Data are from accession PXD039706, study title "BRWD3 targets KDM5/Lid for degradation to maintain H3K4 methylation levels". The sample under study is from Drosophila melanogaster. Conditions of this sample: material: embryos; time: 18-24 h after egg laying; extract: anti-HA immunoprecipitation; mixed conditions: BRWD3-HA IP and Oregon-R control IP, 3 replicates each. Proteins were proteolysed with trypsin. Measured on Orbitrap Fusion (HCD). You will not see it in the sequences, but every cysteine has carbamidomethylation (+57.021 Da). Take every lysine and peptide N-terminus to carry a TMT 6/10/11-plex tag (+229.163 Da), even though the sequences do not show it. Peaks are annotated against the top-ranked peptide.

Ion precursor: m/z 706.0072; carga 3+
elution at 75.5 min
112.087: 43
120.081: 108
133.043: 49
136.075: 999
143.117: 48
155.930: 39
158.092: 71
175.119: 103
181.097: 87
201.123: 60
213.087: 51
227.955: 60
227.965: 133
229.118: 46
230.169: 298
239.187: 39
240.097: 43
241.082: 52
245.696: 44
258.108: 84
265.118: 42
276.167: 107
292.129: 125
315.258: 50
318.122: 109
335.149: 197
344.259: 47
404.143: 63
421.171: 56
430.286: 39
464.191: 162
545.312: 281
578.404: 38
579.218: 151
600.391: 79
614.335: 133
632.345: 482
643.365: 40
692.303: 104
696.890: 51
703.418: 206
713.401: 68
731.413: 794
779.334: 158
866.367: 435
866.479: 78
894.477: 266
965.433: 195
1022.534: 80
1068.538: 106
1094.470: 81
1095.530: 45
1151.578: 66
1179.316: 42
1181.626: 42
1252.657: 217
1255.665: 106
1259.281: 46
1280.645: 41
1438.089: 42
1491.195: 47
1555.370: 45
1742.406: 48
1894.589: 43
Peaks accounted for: 175.119 (y1), 335.149 (y2), 464.191 (y3), 579.218 (y4), 692.303 (y5), 779.334 (y6), 866.367 (y7), 965.433 (y8), 1094.470 (y9), 430.286 (b2), 545.312 (b3), 632.345 (b4), 731.413 (b5), 894.477 (b6), 1022.534 (b7), 1151.578 (b8), 158.092 (y1-NH3), 318.122 (y2-NH3), 614.335 (b4-H2O), 713.401 (b5-H2O), 703.418 (a5), 866.479 (a6), 201.123 (internal SI), 229.118 (internal EV), 240.097 (internal QE-H2O), 258.108 (internal QE), 292.129 (internal YQ), 421.171 (internal YQE), 112.087 (imm(R-NH3)), 133.043 (imm(C(cam))), 136.075 (imm(Y)), 230.169 (cleaved tag)
Sequences that fit:
  TVDSVYQEVSSIDECR (very high)
PTMs: only the fixed ones; Calculated monoisotopic mass: 2114.9993 Da; From protein: GH22837p (neo, Q9VAG2); Species: Drosophila melanogaster; Residues the ladder does not order: T1-V2